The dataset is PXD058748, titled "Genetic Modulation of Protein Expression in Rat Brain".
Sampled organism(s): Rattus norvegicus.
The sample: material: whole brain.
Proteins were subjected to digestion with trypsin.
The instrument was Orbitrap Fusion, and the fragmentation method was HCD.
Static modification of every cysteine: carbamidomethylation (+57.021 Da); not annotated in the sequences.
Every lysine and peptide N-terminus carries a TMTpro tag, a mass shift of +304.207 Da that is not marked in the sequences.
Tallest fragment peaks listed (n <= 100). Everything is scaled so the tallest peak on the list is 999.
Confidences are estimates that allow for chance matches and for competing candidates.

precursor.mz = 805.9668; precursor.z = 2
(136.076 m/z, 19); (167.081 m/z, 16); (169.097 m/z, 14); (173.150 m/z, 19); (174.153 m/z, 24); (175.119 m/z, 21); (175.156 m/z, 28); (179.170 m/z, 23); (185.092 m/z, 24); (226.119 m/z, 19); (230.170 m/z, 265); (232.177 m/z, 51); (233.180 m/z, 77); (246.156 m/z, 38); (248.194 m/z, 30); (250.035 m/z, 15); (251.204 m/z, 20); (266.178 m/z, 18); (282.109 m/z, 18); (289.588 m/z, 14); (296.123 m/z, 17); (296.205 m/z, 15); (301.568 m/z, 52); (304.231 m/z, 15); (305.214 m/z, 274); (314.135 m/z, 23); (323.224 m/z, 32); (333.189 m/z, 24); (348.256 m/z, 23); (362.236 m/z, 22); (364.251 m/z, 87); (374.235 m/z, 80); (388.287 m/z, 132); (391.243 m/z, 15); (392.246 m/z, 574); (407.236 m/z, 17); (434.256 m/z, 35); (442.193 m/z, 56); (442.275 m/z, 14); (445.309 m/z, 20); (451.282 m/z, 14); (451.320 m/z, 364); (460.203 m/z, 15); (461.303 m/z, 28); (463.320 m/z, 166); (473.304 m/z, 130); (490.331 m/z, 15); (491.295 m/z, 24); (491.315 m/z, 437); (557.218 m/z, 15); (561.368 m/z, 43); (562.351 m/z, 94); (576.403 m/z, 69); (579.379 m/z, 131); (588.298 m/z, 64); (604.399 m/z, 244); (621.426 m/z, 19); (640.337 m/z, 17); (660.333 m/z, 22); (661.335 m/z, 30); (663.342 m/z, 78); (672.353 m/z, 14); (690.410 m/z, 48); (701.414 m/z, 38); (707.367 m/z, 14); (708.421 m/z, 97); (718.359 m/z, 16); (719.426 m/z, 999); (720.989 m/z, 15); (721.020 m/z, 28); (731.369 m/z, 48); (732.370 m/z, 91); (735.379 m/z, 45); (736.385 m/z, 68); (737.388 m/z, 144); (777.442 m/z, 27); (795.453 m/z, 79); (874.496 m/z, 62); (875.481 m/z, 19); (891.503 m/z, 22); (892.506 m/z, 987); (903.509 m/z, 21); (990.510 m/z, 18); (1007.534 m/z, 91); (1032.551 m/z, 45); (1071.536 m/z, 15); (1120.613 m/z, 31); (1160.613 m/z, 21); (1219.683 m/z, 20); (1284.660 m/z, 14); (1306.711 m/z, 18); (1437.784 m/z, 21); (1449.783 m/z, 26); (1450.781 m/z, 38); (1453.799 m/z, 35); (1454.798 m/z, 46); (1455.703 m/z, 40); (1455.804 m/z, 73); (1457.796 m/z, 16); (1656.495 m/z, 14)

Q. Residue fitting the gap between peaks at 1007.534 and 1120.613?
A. For a gap of 113.079, the match is leucine or isoleucine (L/I), with residue mass 113.084.

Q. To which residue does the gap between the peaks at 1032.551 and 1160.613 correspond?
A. Taking the difference yields 128.062, in agreement with glutamine (Q), residue mass 128.059.

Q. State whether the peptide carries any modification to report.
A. Negative.

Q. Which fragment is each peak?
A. 167.081 int PS-18 | 185.092 int PS | 296.123 int PSE-18 | 305.214 whole tag | 314.135 int PSE | 364.251 a1 | 392.246 b1 | 442.193 int PSEQ | 451.320 y1 | 463.320 a2 | 473.304 b2-18 | 491.315 b2 | 561.368 y2-18 | 562.351 y2-17 | 576.403 a3 | 579.379 y2 | 604.399 b3 | 690.410 y3-18 | 701.414 b4-18 | 708.421 y3 | 719.426 b4 | 777.442 y4-18 | 795.453 y4 | 874.496 y5-18 | 875.481 y5-17 | 892.506 y5 | 903.509 b6 | 990.510 y6-17 | 1007.534 y6 | 1032.551 b7 | 1120.613 y7 | 1160.613 b8 | 1219.683 y8

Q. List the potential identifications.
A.
  SVIDPSEQK, 0.99

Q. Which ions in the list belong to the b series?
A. b1, b2, b3, b4, b6, b7 and b8.